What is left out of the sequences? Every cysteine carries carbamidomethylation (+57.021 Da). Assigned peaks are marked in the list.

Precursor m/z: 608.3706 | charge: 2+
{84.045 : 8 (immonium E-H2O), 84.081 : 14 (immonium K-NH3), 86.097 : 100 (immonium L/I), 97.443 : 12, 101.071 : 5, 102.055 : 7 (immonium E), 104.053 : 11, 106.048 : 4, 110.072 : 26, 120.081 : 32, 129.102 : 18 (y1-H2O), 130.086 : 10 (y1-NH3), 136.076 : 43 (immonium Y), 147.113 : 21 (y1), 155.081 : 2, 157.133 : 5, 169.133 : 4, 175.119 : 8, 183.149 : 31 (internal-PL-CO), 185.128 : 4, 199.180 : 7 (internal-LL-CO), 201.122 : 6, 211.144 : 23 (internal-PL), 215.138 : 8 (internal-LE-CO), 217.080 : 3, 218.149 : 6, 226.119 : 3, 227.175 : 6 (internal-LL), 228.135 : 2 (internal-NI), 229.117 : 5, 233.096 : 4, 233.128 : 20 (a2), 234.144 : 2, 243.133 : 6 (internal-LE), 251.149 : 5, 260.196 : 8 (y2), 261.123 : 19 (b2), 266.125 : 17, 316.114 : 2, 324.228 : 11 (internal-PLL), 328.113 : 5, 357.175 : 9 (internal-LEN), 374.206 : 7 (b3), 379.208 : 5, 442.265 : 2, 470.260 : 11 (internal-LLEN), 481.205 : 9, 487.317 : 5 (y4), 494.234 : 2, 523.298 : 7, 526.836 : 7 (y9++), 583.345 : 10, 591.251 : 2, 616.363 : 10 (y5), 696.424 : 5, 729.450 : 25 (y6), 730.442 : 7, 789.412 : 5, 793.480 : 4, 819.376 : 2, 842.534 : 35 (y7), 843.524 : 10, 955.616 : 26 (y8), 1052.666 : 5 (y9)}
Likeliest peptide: YPLLLENIIK
Confidence: 0.99
Elemental formula: C59H98N12O15 | Calculated monoisotopic mass: 1214.7275 Da | Error: -0.7 ppm | Intensity explained: 68% | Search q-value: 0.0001 | Protein match: Rho guanine nucleotide exchange factor 11 (Arhgef11, Q68FM7) | Residues: 915-924

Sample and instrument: Taxon: Mus musculus. Sample conditions: material: whole brain lysate immunoprecipitate; treatment: anti-Gαo IP, GTPγS; dose: 100 µM nucleotide; extract: gel plug in-gel tryptic digest. Proteolysis was carried out with trypsin. The peptide ions were fragmented by HCD; the mass spectrometer was Q Exactive Plus.